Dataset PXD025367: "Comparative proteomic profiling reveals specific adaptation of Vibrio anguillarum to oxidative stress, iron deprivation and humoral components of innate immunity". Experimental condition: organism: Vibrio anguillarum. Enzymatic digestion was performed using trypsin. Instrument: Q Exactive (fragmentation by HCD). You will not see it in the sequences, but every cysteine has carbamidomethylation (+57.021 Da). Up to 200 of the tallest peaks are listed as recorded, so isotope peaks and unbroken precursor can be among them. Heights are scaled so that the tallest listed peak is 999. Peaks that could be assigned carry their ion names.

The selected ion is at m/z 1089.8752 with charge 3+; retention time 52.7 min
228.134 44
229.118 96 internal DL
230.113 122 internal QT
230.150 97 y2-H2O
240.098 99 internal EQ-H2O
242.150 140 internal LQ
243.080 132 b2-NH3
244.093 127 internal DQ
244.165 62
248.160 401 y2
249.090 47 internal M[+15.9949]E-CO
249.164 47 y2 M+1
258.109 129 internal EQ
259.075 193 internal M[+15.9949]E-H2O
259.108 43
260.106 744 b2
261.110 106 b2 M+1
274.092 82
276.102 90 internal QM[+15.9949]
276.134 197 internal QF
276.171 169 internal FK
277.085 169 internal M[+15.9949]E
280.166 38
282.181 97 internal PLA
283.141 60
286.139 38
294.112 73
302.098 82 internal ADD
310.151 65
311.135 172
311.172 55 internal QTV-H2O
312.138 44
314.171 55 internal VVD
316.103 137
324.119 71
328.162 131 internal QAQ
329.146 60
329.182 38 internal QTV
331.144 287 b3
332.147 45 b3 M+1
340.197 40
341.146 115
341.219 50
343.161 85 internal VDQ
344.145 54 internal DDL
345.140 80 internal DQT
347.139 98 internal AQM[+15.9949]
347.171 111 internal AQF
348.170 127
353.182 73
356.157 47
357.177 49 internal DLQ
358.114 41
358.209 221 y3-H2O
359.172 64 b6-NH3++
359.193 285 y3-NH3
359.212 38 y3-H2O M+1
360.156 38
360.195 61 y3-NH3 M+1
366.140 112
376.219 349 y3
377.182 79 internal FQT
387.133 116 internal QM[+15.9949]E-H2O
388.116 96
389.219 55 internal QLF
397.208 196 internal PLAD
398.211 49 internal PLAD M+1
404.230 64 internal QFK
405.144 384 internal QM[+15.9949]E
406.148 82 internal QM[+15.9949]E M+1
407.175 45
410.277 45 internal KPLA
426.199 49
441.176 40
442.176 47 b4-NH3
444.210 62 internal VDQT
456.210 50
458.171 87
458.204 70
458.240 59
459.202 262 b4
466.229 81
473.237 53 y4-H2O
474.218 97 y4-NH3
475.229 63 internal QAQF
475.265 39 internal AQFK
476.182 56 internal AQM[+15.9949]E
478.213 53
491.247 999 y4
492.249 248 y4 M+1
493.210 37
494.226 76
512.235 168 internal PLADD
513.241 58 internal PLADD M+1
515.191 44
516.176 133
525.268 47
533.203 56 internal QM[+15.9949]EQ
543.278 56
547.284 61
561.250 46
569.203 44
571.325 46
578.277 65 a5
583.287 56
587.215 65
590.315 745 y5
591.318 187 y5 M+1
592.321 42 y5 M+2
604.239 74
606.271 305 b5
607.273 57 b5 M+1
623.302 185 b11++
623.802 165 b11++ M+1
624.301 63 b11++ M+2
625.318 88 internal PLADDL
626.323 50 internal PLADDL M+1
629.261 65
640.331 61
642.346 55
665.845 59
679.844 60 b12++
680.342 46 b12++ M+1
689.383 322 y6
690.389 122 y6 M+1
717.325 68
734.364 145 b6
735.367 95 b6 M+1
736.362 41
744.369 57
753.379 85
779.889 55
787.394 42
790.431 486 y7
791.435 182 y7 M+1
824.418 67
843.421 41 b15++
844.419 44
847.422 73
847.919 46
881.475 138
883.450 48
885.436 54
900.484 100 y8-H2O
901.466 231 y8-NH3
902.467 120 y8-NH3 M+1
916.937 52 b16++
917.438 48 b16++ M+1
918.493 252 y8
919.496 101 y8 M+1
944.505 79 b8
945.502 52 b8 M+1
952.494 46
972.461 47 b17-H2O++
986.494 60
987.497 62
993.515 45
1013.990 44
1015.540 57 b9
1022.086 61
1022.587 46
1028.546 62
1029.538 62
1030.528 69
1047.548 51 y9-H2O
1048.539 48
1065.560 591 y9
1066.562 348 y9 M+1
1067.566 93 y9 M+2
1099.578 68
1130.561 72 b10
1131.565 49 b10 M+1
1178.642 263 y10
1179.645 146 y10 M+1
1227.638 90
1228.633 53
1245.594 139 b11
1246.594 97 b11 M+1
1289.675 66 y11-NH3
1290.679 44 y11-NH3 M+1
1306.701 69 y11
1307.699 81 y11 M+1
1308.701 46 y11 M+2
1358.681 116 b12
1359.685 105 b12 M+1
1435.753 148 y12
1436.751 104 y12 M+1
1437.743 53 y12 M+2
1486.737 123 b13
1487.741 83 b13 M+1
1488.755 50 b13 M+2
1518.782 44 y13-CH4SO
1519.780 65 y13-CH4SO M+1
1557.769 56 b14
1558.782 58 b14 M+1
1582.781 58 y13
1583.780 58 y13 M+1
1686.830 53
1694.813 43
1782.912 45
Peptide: MQAQFKPLADDLQAQM[+15.9949]EQLFQTVVDQTK
Confidence in the match: 99%
Precursor mass error: +2.6 ppm
Measured neutral mass: 3266.604 Da
Order not fixed by the main ion series: M1-Q2, P7-L8, T27-K28